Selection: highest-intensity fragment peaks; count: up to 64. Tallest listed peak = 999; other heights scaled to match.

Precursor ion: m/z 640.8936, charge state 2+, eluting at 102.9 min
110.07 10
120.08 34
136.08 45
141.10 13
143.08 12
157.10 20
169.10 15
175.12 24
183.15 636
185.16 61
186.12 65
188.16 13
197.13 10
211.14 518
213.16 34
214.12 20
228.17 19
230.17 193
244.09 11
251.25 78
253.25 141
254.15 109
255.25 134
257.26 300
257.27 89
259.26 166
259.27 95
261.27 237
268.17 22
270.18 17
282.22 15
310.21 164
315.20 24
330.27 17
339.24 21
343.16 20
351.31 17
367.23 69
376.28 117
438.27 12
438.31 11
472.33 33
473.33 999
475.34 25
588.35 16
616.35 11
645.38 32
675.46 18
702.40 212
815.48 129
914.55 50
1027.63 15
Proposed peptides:
1) GVPIVLGGDPK(tmt): firm, 99%
Molecular formula: C56[13C]4H102N13[15N]O16; Calculated mass: 1279.7703 Da; Error: +1.8 ppm; Explained intensity: 42%; Bond coverage: 9 of 10; Species: Mytilus galloprovincialis; Order not fixed by the main ion series: G1-V2
What each peak is:
- 157.10: b2
- 230.17: tag ion
- 254.15: b3
- 270.18: internal VLG
- 310.21: internal VPI
- 339.24: a4
- 343.16: internal LGGD
- 367.23: b4
- 376.28: y1
- 473.33: y2
- 588.35: y3
- 645.38: y4
- 702.40: y5
- 815.48: y6
- 914.55: y7
- 1027.63: y8

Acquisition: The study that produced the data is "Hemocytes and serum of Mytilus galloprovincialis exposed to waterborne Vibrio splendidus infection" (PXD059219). Organism of origin: Mytilus galloprovincialis. Conditions of this sample: run type: fraction series; material: hemocytes; tmt mix: 5 control and 5 Vibrio splendidus infected pools; fraction: high pH fraction 4. The protease here was trypsin. Mass spectrometer: LTQ Orbitrap Elite.